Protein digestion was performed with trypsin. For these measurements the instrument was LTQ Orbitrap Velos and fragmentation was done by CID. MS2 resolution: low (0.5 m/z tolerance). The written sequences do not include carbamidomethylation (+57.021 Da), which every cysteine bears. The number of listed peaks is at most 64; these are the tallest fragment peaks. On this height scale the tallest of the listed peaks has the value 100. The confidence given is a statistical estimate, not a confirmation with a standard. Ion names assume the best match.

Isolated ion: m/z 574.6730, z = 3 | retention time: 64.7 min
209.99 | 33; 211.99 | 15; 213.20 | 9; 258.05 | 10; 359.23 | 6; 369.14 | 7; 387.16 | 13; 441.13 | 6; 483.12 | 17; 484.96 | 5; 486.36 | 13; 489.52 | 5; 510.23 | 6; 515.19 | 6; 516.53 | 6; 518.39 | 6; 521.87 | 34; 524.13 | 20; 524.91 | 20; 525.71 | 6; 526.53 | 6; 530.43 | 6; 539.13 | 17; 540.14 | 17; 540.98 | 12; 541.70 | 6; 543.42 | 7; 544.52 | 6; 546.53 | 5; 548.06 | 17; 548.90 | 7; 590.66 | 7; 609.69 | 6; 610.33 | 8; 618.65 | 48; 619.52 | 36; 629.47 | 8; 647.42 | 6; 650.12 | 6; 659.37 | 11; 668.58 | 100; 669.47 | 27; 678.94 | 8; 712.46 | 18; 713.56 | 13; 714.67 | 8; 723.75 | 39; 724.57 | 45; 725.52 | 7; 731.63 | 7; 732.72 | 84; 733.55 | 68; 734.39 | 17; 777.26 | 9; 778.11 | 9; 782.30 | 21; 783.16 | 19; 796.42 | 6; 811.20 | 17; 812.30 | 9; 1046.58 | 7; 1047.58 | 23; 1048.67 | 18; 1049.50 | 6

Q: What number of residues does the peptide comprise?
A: 16 residues.

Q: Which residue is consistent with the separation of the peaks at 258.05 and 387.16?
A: The spacing of 129.11 matches glutamate (E), whose residue mass is 129.04.

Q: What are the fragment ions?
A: {"y6": 712.46, "y9 +PTH": 1047.58, "y9(2+)": 524.13, "y10(2+) +K[+4.0251]": 590.66, "y11(2+) +G": 618.65, "y12(2+) +V": 668.58, "y13(2+) +E": 732.72, "y14(2+) +V": 782.30, "y15(2+) +G": 811.20, "b3 +TGV": 258.05, "b4 +E": 387.16, "b5 +V": 486.36, "b6 +G": 543.42, "y12-H2O(2+)": 659.37, "b4-H2O": 369.14, "a4": 359.23, "a7": 647.42, "y9+i": 1048.67}

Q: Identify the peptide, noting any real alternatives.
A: TGVEVGK[+4.0251]PTHFTVLTK[+4.0251]
Confidence: 99%
Lower-ranked matches: none